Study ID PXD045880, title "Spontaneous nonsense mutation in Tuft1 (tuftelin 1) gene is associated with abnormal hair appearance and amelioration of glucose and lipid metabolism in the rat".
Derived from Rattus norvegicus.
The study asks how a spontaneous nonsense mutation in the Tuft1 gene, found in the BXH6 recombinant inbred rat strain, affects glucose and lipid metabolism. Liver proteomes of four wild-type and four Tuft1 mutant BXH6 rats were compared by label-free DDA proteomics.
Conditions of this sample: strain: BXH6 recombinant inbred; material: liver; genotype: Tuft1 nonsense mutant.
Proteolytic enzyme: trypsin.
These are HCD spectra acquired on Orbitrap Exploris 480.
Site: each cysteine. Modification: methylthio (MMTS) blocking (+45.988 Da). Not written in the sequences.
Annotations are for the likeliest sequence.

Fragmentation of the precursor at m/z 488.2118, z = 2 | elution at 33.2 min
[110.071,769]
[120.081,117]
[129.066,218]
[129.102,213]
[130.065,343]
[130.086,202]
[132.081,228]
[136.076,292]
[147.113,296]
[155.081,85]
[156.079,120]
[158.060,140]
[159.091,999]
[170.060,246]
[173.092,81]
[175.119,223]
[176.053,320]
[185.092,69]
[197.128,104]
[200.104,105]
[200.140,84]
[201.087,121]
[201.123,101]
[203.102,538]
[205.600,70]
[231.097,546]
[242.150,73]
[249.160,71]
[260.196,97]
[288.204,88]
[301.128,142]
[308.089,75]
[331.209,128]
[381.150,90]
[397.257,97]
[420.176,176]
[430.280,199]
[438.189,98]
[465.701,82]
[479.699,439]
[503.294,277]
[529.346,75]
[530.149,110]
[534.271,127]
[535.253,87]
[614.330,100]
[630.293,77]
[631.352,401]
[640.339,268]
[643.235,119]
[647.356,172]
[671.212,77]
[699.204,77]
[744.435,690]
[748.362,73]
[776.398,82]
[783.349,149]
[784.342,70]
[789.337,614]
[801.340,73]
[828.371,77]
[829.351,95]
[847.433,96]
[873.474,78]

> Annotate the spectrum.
{"147.11": "y1", "260.20": "y2", "397.26": "y3", "640.34": "y5", "789.34": "y6", "129.10": "y1-H2O", "130.09": "y1-NH3", "699.20": "b5-NH3", "308.09": "a2", "479.70": "prec-NH3^2", "381.15": "int NEH", "530.15": "int CNEH", "110.07": "Imm-H", "159.09": "Imm-W"}

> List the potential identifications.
{"WCNEHLK": "98%"}

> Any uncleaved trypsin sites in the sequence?
Missed sites: 0.